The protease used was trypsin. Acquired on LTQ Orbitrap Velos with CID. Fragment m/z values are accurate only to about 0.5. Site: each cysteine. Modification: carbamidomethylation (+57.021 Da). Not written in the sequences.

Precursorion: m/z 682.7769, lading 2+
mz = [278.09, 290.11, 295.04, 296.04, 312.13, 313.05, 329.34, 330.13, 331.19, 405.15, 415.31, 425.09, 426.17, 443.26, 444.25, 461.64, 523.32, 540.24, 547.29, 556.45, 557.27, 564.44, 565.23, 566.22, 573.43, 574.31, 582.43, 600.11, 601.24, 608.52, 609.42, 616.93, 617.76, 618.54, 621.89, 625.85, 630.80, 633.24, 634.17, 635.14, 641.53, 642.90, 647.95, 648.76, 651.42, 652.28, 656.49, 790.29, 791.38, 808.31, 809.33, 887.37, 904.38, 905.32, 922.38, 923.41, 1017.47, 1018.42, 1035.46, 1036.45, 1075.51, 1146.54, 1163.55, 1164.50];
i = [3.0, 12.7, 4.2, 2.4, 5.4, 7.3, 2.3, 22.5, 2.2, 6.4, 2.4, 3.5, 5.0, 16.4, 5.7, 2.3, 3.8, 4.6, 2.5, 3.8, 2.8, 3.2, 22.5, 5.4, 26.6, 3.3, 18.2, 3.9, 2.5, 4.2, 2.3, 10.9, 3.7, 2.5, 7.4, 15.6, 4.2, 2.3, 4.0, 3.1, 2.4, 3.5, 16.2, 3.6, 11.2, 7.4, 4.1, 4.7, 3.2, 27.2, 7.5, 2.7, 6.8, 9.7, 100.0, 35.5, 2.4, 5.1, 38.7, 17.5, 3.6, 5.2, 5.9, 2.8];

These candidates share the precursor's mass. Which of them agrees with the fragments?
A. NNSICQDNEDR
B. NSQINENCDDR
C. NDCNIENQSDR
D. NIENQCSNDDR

B.

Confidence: confident
Explained peaks: 290.11 -> y2; 312.13 -> b3-H2O; 313.05 -> b3-NH3; 330.13 -> b3; 405.15 -> y3; 415.31 -> a4; 426.17 -> b4-NH3; 443.26 -> b4; 444.25 -> b4 isotope; 540.24 -> b5-NH3; 547.29 -> y4-H2O; 557.27 -> b5; 565.23 -> y4; 566.22 -> y4 isotope; 573.43 -> y9-H2O++; 582.43 -> y9++; 616.93 -> y10-H2O++; 625.85 -> y10++; 790.29 -> y6-H2O; 808.31 -> y6; 809.33 -> y6 isotope; 904.38 -> y7-H2O; 905.32 -> y7-NH3; 922.38 -> y7; 923.41 -> y7 isotope; 1017.47 -> y8-H2O; 1018.42 -> y8-NH3; 1035.46 -> y8; 1036.45 -> y8 isotope; 1075.51 -> b9; 1146.54 -> y9-NH3; 1163.55 -> y9; 1164.50 -> y9 isotope